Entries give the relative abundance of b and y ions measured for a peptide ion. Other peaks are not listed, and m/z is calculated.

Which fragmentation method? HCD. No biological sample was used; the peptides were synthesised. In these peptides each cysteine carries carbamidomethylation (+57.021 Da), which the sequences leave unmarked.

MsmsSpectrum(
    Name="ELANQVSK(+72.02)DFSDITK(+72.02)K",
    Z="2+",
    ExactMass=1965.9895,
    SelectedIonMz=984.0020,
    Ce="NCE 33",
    peaks=[(147.113, 14, "y1"), (243.134, 25, "b2"), (314.171, 10, "b3"), (347.229, 38, "y2"), (428.214, 11, "b4"), (448.277, 57, "y3"), (529.262, 1, "b9(2+)"), (556.273, 14, "b5"), (561.361, 23, "y4"), (655.341, 7, "b6"), (676.388, 18, "y5"), (760.367, 3, "b13(2+)"), (763.420, 28, "y6"), (910.488, 34, "y7"), (1025.515, 47, "y8"), (1225.631, 23, "y9"), (1312.663, 100, "y10"), (1411.731, 33, "y11"), (1539.790, 6, "y12"), (1653.833, 3, "y13")]
)

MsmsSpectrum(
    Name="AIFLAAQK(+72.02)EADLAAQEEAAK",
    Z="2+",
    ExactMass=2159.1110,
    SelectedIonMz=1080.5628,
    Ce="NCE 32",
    peaks=[(147.113, 11, "y1"), (185.128, 39, "b2"), (218.150, 18, "y2"), (289.187, 5, "y3"), (332.197, 100, "b3"), (418.230, 21, "y4"), (445.281, 38, "b4"), (516.318, 30, "b5"), (547.272, 14, "y5"), (587.355, 5, "b6"), (672.364, 11, "b12(2+)"), (675.331, 43, "y6"), (715.414, 11, "b7"), (746.368, 25, "y7"), (817.405, 29, "y8"), (871.952, 21, "b16(2+)"), (915.530, 10, "b8"), (930.489, 20, "y9"), (936.473, 4, "b17(2+)"), (971.991, 21, "b18(2+)"), (1007.510, 1, "b19(2+)"), (1044.572, 3, "b9"), (1045.516, 7, "y10"), (1116.553, 35, "y11"), (1230.636, 7, "b11"), (1245.596, 17, "y12"), (1445.712, 23, "y13"), (1573.770, 25, "y14"), (1715.845, 16, "y16")]
)

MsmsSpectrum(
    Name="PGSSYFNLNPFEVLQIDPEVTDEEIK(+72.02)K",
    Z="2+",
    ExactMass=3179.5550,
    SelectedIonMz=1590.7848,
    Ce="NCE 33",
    peaks=[(147.113, 8, "y1"), (347.229, 42, "y2"), (460.313, 18, "y3"), (492.209, 13, "b5"), (589.356, 12, "y4"), (639.277, 12, "b6"), (718.398, 16, "y5"), (753.320, 21, "b7"), (833.425, 9, "y6"), (866.404, 45, "b8"), (934.473, 20, "y7"), (980.447, 40, "b9"), (1033.541, 16, "y8"), (1259.637, 100, "y10"), (1374.663, 42, "y11")]
)

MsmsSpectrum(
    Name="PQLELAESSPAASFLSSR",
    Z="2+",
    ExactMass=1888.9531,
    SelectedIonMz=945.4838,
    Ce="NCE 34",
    peaks=[(175.119, 26, "y1"), (226.119, 100, "b2"), (339.203, 41, "b3"), (349.183, 6, "y3"), (462.267, 6, "y4"), (468.245, 40, "b4"), (468.251, 40, "y9(2+)"), (581.329, 15, "b5"), (652.366, 14, "b6"), (696.367, 11, "y6"), (767.405, 5, "y7"), (781.409, 7, "b7"), (935.495, 62, "y9"), (1022.527, 36, "y10"), (1109.559, 61, "y11"), (1238.601, 65, "y12"), (1309.638, 80, "y13"), (1422.722, 53, "y14"), (1551.765, 28, "y15"), (1664.849, 28, "y16")]
)

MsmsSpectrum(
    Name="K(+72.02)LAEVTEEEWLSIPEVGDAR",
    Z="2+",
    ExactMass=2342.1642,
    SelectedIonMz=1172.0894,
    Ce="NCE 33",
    peaks=[(175.119, 7, "y1"), (246.156, 50, "y2"), (314.207, 17, "b2"), (361.183, 2, "y3"), (385.245, 27, "b3"), (418.204, 8, "y4"), (514.287, 15, "b4"), (517.273, 12, "y5"), (613.356, 5, "b5"), (646.315, 2, "y6"), (714.403, 2, "b6"), (743.368, 100, "y7"), (744.367, 30, "b12(2+)"), (843.446, 2, "b7"), (856.452, 15, "y8"), (943.484, 36, "y9"), (972.488, 2, "b8"), (1056.568, 21, "y10"), (1101.531, 4, "b9"), (1242.648, 22, "y11"), (1287.610, 2, "b10"), (1371.690, 12, "y12"), (1500.733, 12, "y13"), (1629.776, 8, "y14"), (1730.823, 18, "y15"), (1829.892, 6, "y16"), (1958.934, 2, "y17")]
)

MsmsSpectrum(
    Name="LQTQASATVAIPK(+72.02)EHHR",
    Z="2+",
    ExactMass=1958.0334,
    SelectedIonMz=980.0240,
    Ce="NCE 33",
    peaks=[(175.119, 9, "y1"), (242.150, 21, "b2"), (312.178, 5, "y2"), (343.198, 6, "b3"), (449.237, 11, "y3"), (471.256, 3, "b4"), (542.293, 4, "b5"), (578.279, 4, "y4"), (875.448, 100, "y6"), (971.516, 3, "b10"), (988.532, 21, "y7"), (1059.569, 40, "y8"), (1158.638, 19, "y9"), (1259.686, 26, "y10"), (1330.723, 19, "y11"), (1417.755, 31, "y12"), (1488.792, 18, "y13"), (1717.898, 6, "y15")]
)

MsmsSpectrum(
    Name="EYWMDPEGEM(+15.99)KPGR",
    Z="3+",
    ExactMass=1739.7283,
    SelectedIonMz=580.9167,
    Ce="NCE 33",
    peaks=[(165.100, 1, "y3(2+)"), (175.119, 7, "y1"), (232.140, 2, "y2"), (293.113, 7, "b2"), (302.665, 2, "y5(2+)"), (329.193, 24, "y3"), (395.697, 8, "y7(2+)"), (457.288, 6, "y4"), (460.219, 5, "y8(2+)"), (479.193, 2, "b3"), (508.745, 100, "y9(2+)"), (566.259, 23, "y10(2+)"), (604.324, 5, "y5"), (631.779, 13, "y11(2+)"), (724.818, 5, "y12(2+)"), (733.366, 3, "y6"), (790.388, 19, "y7"), (919.430, 9, "y8"), (1016.483, 18, "y9"), (1131.510, 6, "y10"), (1262.550, 1, "y11")]
)

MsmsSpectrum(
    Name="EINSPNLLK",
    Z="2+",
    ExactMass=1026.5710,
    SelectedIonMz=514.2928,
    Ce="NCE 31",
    peaks=[(147.113, 53, "y1"), (243.134, 22, "b2"), (244.166, 3, "y4(2+)"), (260.197, 18, "y2"), (292.692, 4, "y5(2+)"), (336.208, 5, "y6(2+)"), (373.281, 13, "y3"), (444.209, 1, "b4"), (449.771, 1, "y8(2+)"), (487.324, 10, "y4"), (541.262, 3, "b5"), (584.377, 100, "y5"), (655.305, 1, "b6"), (671.409, 51, "y6"), (785.452, 84, "y7"), (881.473, 1, "b8"), (898.536, 3, "y8")]
)